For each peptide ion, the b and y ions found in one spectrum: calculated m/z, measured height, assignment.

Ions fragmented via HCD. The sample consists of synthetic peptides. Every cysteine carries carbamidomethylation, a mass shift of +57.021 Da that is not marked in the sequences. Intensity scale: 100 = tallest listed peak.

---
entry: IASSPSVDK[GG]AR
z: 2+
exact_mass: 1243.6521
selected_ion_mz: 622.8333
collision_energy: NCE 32
peakList:
  886.474: 100.0  # y7
  443.741: 67.0  # y7^2
  1060.538: 47.0  # y9
  185.128: 34.0  # b2
  789.421: 26.0  # y6
  973.506: 21.0  # y8
  603.321: 16.0  # y4
  1131.575: 14.0  # y10
  488.294: 13.0  # y3
  487.257: 12.0  # y8^2
  702.389: 12.0  # y5
  272.160: 8.0  # b3
  175.119: 4.0  # y1
  246.156: 3.0  # y2
  359.193: 2.0  # b4
  530.773: 2.0  # y9^2
  566.291: 1.0  # y10^2

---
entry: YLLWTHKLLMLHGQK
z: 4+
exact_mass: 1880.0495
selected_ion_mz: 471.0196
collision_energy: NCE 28
peakList:
  535.641: 100.0  # y13^3
  653.377: 39.0  # y11^2
  536.302: 36.0  # b13^3
  746.416: 36.0  # y12^2
  573.336: 26.0  # y14^3
  277.155: 25.0  # b2
  497.947: 25.0  # y12^3
  147.113: 22.0  # y1
  471.609: 22.0  # b11^3
  602.853: 14.0  # y10^2
  469.252: 10.0  # y4
  576.318: 10.0  # b4
  713.376: 9.0  # y6
  332.193: 8.0  # y3
  582.336: 8.0  # y5
  826.460: 8.0  # y7
  802.958: 6.0  # y13^2
  939.544: 6.0  # y8
  1067.639: 5.0  # y9
  390.239: 4.0  # b3
  435.920: 4.0  # y11^3
  677.366: 4.0  # b5
  235.130: 3.0  # y4^2
  433.914: 3.0  # b10^3

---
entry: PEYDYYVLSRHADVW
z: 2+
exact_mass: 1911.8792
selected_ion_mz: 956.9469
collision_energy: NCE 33
peakList:
  227.103: 100.0  # b2
  505.193: 78.0  # b4
  805.368: 48.0  # b13^2
  983.506: 46.0  # y8
  1245.637: 40.0  # y10
  1082.574: 39.0  # y9
  870.422: 31.0  # y7
  390.166: 28.0  # b3
  1408.701: 24.0  # y11
  668.256: 21.0  # b5
  1523.728: 17.0  # y12
  1686.791: 15.0  # y13
  831.320: 13.0  # b6
  783.390: 10.0  # y6
  747.854: 9.0  # b12^2
  205.097: 8.0  # y1
  627.289: 8.0  # y5
  854.902: 7.0  # b14^2
  1286.605: 6.0  # b10
  712.336: 5.0  # b11^2
  930.388: 5.0  # b7
  304.166: 4.0  # y2
  643.806: 4.0  # b10^2
  843.899: 4.0  # y13^2
  1609.728: 3.0  # b13
  1815.834: 3.0  # y14
  704.854: 2.0  # y11^2
  1043.472: 2.0  # b8
  1423.664: 2.0  # b11
  908.420: 1.0  # y14^2

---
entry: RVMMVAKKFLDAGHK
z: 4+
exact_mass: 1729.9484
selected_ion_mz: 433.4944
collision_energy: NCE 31
peakList:
  387.217: 100.0  # b3
  518.258: 94.0  # b4
  147.113: 45.0  # y1
  557.822: 35.0  # y10^2
  412.230: 30.0  # y4
  256.177: 29.0  # b2
  527.257: 26.0  # y5
  787.410: 19.0  # y7
  617.326: 18.0  # b5
  546.314: 16.0  # b9^2
  607.356: 16.0  # y11^2
  341.193: 13.0  # y3
  522.303: 13.0  # y9^2
  915.505: 13.0  # y8
  284.172: 11.0  # y2
  640.341: 11.0  # y6
  394.208: 10.0  # y7^2
  458.256: 9.0  # y8^2
  688.363: 8.0  # b6
  816.458: 8.0  # b7
  472.780: 7.0  # b8^2
  660.370: 7.0  # b11^2
  206.619: 6.0  # y4^2
  372.217: 5.0  # y10^3
  528.955: 5.0  # b14^3
  602.857: 5.0  # b10^2
  672.876: 5.0  # y12^2
  724.399: 5.0  # b13^2
  440.582: 3.0  # b11^3
  214.119: 2.0  # y6^3
  264.132: 2.0  # y5^2
  364.545: 2.0  # b9^3

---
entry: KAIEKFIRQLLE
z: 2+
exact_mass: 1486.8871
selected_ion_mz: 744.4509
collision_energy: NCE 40
peakList:
  918.541: 100.0  # y7
  1046.636: 90.6  # y8
  1175.678: 71.9  # y9
  771.472: 43.7  # y6
  200.139: 37.5  # b2
  658.388: 37.5  # y5
  1288.762: 34.4  # y10
  148.060: 31.2  # y1
  1359.799: 31.2  # y11
  313.223: 28.1  # b3
  261.145: 15.6  # y2
  557.840: 15.6  # b9^2
  442.266: 12.5  # b4
  493.811: 12.5  # b8^2
  614.382: 12.5  # b10^2
  670.924: 9.4  # b11^2
  680.403: 6.2  # y11^2
  1114.673: 6.2  # b9
  523.821: 3.1  # y8^2

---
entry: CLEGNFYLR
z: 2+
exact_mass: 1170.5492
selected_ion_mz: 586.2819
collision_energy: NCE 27
peakList:
  898.442: 100.0  # y7
  769.399: 50.0  # y6
  274.122: 27.0  # b2
  403.165: 15.0  # b3
  1011.526: 9.0  # y8
  451.266: 8.0  # y3
  598.335: 8.0  # y4
  175.119: 7.0  # y1
  712.378: 7.0  # y5
  288.203: 5.0  # y2
  506.267: 2.0  # y8^2
  574.229: 1.0  # b5

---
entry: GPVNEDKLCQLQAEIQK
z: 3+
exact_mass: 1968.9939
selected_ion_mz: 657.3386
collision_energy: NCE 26
peakList:
  858.933: 100.0  # y14^2
  155.081: 45.0  # b2
  908.467: 41.0  # y15^2
  716.394: 31.0  # y6
  588.335: 25.0  # y5
  801.911: 23.0  # y13^2
  737.390: 21.0  # y12^2
  829.478: 18.0  # y7
  254.150: 17.0  # b3
  388.255: 9.0  # y3
  275.171: 8.0  # y2
  517.298: 8.0  # y4
  147.113: 7.0  # y1
  957.536: 7.0  # y8
  1117.567: 7.0  # y9
  368.193: 6.0  # b4
  679.877: 6.0  # y11^2
  571.269: 5.0  # b10^2
  627.811: 5.0  # b11^2
  691.840: 5.0  # b12^2
  853.441: 5.0  # b8
  1141.531: 4.0  # b10
  1230.651: 4.0  # y10
  415.243: 3.0  # y7^2
  497.235: 3.0  # b5
  507.240: 3.0  # b9^2
  559.287: 3.0  # y9^2
  612.262: 3.0  # b6
  791.880: 3.0  # b14^2
  1013.472: 3.0  # b9
  358.701: 2.0  # y6^2
  727.359: 2.0  # b13^2
  848.422: 2.0  # b15^2
  1254.615: 2.0  # b11
  479.272: 1.0  # y8^2
  740.357: 1.0  # b7

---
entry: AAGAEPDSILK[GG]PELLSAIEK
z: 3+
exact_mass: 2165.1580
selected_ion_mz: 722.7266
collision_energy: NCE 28
peakList:
  999.572: 100.0  # y9
  883.999: 64.0  # y15^2
  1012.549: 26.0  # y18^2
  500.290: 24.0  # y9^2
  621.359: 20.0  # y10^2
  143.081: 14.0  # b2
  200.103: 14.0  # b3
  400.183: 14.0  # b5
  271.140: 13.0  # b4
  1241.710: 11.0  # y10
  925.463: 10.0  # b10
  948.520: 10.0  # y16^2
  773.477: 8.0  # y7
  547.309: 7.0  # y5
  660.393: 7.0  # y6
  1354.794: 7.0  # y11
  902.519: 6.0  # y8
  1167.600: 6.0  # b11
  677.901: 5.0  # y11^2
  812.378: 5.0  # b9
  984.038: 3.0  # y17^2
  147.113: 2.0  # y1
  276.155: 2.0  # y2
  389.239: 2.0  # y3
  460.277: 2.0  # y4
  584.304: 2.0  # b11^2
  699.294: 2.0  # b8
  777.959: 2.0  # y13^2
  1048.068: 2.0  # y19^2
  734.443: 1.0  # y12^2
  835.472: 1.0  # y14^2

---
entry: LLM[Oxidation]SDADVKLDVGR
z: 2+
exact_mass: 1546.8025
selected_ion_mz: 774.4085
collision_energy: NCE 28
peakList:
  661.324: 100.0  # y12^2
  331.209: 43.0  # y3
  1174.606: 40.0  # y11
  717.867: 33.0  # y13^2
  972.547: 29.0  # y9
  175.119: 28.0  # y1
  687.415: 27.0  # y6
  786.483: 27.0  # y7
  227.175: 25.0  # b2
  232.140: 24.0  # y2
  1087.574: 22.0  # y10
  901.510: 21.0  # y8
  1321.642: 16.0  # y12
  446.236: 14.0  # y4
  587.807: 14.0  # y11^2
  374.211: 12.0  # b3

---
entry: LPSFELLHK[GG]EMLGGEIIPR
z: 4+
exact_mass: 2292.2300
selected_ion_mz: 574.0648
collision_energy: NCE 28
peakList:
  272.172: 100.0  # y2
  385.256: 97.0  # y3
  741.425: 97.0  # y7
  498.340: 96.0  # y4
  727.389: 86.0  # y18^3
  898.456: 73.0  # b15^2
  720.371: 45.0  # b11^2
  695.038: 41.0  # y17^3
  211.144: 35.0  # b2
  684.404: 35.0  # y6
  599.306: 31.0  # b15^3
  627.382: 26.0  # y5
  747.398: 24.0  # y12^2
  854.509: 23.0  # y8
  249.674: 15.0  # y4^2
  805.424: 15.0  # b13^2
  954.998: 15.0  # b16^2
  678.869: 14.0  # y11^2
  776.913: 14.0  # b12^2
  666.028: 13.0  # y16^3
  925.004: 13.0  # y15^2
  175.119: 12.0  # y1
  573.991: 12.0  # y14^3
  687.371: 12.0  # b6
  803.940: 10.0  # y13^2
  480.583: 9.0  # b11^3
  518.278: 9.0  # b12^3
  998.538: 8.0  # y16^2
  193.132: 7.0  # y3^2
  427.758: 7.0  # y8^2
  537.285: 7.0  # b13^3
  556.292: 7.0  # b14^3
  342.706: 6.0  # y6^2
  445.245: 6.0  # b4

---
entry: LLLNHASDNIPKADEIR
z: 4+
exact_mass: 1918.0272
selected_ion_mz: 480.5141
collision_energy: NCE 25
peakList:
  564.960: 100.0  # y15^3
  602.655: 65.0  # y16^3
  414.732: 14.0  # y7^2
  489.251: 14.0  # y13^3
  227.175: 12.0  # b2
  527.266: 12.0  # y14^3
  664.844: 10.0  # y12^2
  828.457: 8.0  # y7
  288.203: 7.0  # y2
  629.325: 7.0  # y11^2
  733.373: 6.0  # y13^2
  528.296: 4.0  # y9^2
  417.246: 2.0  # y3
  790.395: 2.0  # y14^2
  978.500: 2.0  # b9
  175.119: 1.0  # y1
  585.809: 1.0  # y10^2
  731.405: 1.0  # y6

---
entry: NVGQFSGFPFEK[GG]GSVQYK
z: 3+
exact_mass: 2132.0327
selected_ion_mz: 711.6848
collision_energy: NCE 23
peakList:
  960.468: 100.0  # y16^2
  214.119: 32.0  # b2
  867.928: 25.0  # y14^2
  648.833: 22.0  # y10^2
  794.394: 15.0  # y13^2
  1296.658: 11.0  # y10
  681.357: 10.0  # y6
  931.957: 7.0  # y15^2
  750.878: 6.0  # y12^2
  399.199: 5.0  # b4
  271.140: 4.0  # b3
  136.074: 3.0  # Y immonium
  310.176: 3.0  # y2
  526.772: 3.0  # y8^2
  546.267: 3.0  # b5
  722.367: 3.0  # y11^2
  837.389: 3.0  # b8
  1052.537: 3.0  # y8
  147.113: 2.0  # y1
  438.235: 2.0  # y3
  462.251: 2.0  # y7^2
  600.306: 1.0  # y9^2
  633.299: 1.0  # b6
  726.849: 1.0  # b12^2
  1010.002: 1.0  # y17^2
  1443.727: 1.0  # y11
  1500.748: 1.0  # y12
  1587.780: 1.0  # y13